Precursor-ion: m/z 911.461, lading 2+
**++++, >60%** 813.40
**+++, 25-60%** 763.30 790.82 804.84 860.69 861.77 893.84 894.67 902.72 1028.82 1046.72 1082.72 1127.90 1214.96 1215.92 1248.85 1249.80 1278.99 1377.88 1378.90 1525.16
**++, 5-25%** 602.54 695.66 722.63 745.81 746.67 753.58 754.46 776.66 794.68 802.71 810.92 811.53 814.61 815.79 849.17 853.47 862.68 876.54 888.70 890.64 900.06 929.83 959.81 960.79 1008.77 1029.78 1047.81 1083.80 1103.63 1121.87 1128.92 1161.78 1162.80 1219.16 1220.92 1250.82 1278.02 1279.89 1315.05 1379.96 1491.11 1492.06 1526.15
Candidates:
#1 FALLESDSVDDDLAALK | 99%
Monoisotopic mass: 1820.9044 Da
Explained intensity: 32%
Bond coverage: 9 of 16
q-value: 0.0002
Measured neutral mass: 1820.907 Da
Ions assigned: 1248.85 y12; 860.69 y8; 1249.80 y12 isotope; 1377.88 y13; 1046.72 y10; 1378.90 y13 isotope; 902.72 precursor-H2O++; 861.77 y8 isotope; 959.81 y9; 1161.78 y11; 1492.06 b14; 1162.80 y11 isotope; 776.66 b7; 802.71 y15++; 1047.81 y10 isotope; 1491.11 y14; 960.79 y9 isotope

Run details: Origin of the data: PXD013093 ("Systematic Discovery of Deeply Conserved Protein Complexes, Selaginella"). Organism of origin: Selaginella moellendorffii. Sample details: run type: fraction series; material: green tissue; extract: native protein extract, size exclusion chromatography; fraction: SEC fraction 05. Proteolytic enzyme: trypsin. Mass spectrometer: Orbitrap Fusion Lumos. Low-resolution MS/MS; allow 0.5 m/z on fragment masses.